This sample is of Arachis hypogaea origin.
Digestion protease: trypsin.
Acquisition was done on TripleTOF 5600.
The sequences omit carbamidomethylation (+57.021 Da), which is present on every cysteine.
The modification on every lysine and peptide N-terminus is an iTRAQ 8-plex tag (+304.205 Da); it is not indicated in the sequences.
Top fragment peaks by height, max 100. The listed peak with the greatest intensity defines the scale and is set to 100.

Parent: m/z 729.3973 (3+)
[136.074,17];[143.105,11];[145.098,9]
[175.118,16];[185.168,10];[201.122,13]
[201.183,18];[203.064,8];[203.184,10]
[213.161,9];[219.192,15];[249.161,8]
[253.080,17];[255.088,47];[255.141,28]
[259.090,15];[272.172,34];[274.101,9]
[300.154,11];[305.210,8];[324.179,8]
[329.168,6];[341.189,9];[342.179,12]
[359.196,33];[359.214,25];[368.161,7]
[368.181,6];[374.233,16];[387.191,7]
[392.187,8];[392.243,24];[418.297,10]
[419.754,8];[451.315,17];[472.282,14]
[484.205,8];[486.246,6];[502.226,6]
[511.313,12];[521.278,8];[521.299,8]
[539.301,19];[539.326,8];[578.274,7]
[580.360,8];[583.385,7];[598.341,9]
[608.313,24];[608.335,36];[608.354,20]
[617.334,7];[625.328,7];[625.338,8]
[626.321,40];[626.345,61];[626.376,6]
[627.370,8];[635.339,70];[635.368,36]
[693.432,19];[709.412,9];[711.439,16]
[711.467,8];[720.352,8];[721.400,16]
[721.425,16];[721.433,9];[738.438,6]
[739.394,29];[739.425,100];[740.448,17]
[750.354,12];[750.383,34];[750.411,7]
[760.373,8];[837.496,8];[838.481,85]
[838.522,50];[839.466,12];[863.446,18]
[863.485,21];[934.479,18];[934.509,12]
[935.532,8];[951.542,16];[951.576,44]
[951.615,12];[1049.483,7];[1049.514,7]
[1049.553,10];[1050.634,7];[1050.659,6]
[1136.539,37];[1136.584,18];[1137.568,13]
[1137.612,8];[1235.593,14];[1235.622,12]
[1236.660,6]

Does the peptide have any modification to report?
No modifications to list.

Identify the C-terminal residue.
Arginine, R.

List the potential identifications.
SFSLVIVSDALDYLSPR (99%)

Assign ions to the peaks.
m/z 136.07: immonium Y
m/z 175.12: y1
m/z 201.12: internal SL
m/z 203.06: internal SD
m/z 255.14: y2-NH3
m/z 272.17: y2
m/z 274.10: internal SDA
m/z 300.15: internal DAL
m/z 305.21: whole tag
m/z 341.19: y3-H2O
m/z 342.18: y3-NH3
m/z 359.20: y3
m/z 392.24: b1
m/z 472.28: y4
m/z 511.31: a2
m/z 521.30: b2-H2O
m/z 539.30: b2
m/z 598.34: a3
m/z 608.34: b3-H2O
m/z 617.33: y5-H2O
m/z 626.35: b3
m/z 635.34: y5
m/z 721.43: b4-H2O
m/z 739.43: b4
m/z 750.38: y6
m/z 838.48: b5
m/z 863.45: y7
m/z 934.51: y8
m/z 951.58: b6
m/z 1049.51: y9
m/z 1050.66: b7
m/z 1136.54: y10
m/z 1235.62: y11

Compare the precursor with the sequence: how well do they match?
The calculated m/z comes out at 729.4052, for an error of -10.8 ppm.

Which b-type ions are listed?
b1, b2, b3, b4, b5, b6 and b7.